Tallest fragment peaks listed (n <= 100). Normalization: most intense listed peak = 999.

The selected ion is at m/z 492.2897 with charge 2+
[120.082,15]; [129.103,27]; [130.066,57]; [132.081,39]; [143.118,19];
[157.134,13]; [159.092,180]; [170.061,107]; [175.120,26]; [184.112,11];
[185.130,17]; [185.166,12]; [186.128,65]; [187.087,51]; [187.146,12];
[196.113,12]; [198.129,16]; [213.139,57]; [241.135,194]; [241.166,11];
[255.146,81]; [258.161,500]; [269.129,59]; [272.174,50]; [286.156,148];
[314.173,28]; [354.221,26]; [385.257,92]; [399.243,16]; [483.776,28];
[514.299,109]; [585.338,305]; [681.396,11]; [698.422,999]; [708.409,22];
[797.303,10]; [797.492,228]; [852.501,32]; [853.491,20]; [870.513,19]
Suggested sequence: WVLAELPR
Chance of being right: 99%
Competing matches: none in contention
Matched intensity: 76% | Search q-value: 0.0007 | Source protein: Arginine--tRNA ligase (argS, A0A1M6KBN1) | Protein positions: 103-110 | Precursor neutral mass: 982.565 Da | Specificity: one end was not made by the enzyme | Order taken from the database: none
Peaks accounted for: 157.134 (internal-LA-CO), 159.092 (imm(W)), 175.120 (y1), 185.130 (internal-LA), 255.146 (y2-NH3), 258.161 (a2), 272.174 (y2), 286.156 (b2), 314.173 (internal-LAE), 385.257 (y3), 399.243 (b3), 483.776 (precursor-NH3(2+)), 514.299 (y4), 585.338 (y5), 681.396 (y6-NH3), 698.422 (y6), 797.492 (y7)

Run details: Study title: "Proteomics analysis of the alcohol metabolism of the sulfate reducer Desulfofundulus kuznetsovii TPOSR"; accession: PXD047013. Source species: Desulfofundulus sp. TPOSR. Recorded for this sample: strain: TPOSR (DSM 110707); genome: GCF_011393055.1; material: cells; treatment: lactate (20 mM) as electron donor; time: mid-exponential phase. Proteins were subjected to digestion with trypsin. Instrument and fragmentation method: Orbitrap Exploris 480, HCD.